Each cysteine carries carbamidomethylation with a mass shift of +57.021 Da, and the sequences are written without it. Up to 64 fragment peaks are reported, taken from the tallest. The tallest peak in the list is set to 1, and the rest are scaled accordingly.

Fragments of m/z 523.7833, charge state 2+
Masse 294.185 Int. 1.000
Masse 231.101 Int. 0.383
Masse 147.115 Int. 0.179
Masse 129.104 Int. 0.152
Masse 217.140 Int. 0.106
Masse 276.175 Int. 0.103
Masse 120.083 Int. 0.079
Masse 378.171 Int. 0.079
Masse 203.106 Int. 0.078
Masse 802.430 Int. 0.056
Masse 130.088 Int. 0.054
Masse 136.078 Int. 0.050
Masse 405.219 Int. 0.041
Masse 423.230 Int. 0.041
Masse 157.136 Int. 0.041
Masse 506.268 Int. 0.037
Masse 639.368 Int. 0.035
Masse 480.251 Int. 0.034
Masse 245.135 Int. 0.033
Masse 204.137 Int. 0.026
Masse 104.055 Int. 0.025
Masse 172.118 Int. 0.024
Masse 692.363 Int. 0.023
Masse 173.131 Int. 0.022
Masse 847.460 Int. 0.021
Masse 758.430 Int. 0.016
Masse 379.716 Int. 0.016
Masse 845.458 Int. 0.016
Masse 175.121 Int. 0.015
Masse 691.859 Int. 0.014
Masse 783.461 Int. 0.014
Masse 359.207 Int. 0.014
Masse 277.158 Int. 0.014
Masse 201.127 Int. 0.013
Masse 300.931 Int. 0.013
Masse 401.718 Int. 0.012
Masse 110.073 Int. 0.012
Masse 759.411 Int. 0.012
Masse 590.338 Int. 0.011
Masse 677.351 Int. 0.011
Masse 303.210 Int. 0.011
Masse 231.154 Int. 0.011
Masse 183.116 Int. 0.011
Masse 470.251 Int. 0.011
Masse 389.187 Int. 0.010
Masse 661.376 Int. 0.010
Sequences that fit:
1) MLYGLANHK (90%)
Mods: none | Chemical formula: C47H75N13O12S | Calculated mass: 1045.5379 Da | Error: +13.5 ppm
Assignments: 104.055 = immonium M | 110.073 = immonium H | 129.104 = y1-H2O | 130.088 = y1-NH3 | 136.078 = immonium Y | 147.115 = y1 | 217.140 = a2 | 245.135 = b2 | 401.718 = y7 2+ | 639.368 = y6 | 802.430 = y7

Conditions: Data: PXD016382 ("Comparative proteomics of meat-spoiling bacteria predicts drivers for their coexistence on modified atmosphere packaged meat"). The sample: material: bacterial cells; medium: meat simulation medium; time: exponential growth phase. Digest: trypsin. Run on Q Exactive HF-X, fragmented with HCD.